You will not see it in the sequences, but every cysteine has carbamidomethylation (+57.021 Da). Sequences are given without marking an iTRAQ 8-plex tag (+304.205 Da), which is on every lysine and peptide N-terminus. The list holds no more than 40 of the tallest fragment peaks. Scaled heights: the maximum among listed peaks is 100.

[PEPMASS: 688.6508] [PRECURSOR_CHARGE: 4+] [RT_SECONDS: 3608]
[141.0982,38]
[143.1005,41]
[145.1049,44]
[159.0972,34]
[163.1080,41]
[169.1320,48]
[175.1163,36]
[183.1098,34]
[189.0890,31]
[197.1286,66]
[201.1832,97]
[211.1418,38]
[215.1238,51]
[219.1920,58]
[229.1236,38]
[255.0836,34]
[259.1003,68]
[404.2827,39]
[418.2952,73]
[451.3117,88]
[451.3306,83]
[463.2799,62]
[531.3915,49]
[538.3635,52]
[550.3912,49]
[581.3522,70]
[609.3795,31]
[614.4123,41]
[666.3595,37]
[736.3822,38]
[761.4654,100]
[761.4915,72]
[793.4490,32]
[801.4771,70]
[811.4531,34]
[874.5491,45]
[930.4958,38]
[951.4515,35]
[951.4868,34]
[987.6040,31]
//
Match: LITELLTSSPVIAQAVDSASK (good, 90%)
Modified residues: only the fixed ones
Elemental formula: C108[13C]14H211N29[15N]2O39
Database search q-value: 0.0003
Measured neutral mass: 2750.574 Da
Order not shown by the fragments: I2-E4, L6-V16, D17-S18, A19-S20
Assigned peaks: 761.4654 -> b4, 451.3117 -> y1, 418.2952 -> b1, 874.5491 -> b5, 614.4123 -> b3-H2O, 811.4531 -> y5, 793.4490 -> y5-H2O, 609.3795 -> y3

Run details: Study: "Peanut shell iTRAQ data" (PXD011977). Sample species: Arachis hypogaea. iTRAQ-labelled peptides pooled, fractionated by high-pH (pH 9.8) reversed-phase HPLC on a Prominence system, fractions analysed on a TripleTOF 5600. Experimental condition: run type: fraction series; material: shell; extract: high-pH reversed-phase peptide fraction; itraq channels: mixed treatment conditions. Protein cleavage by trypsin. Spectra were acquired on TripleTOF 5600.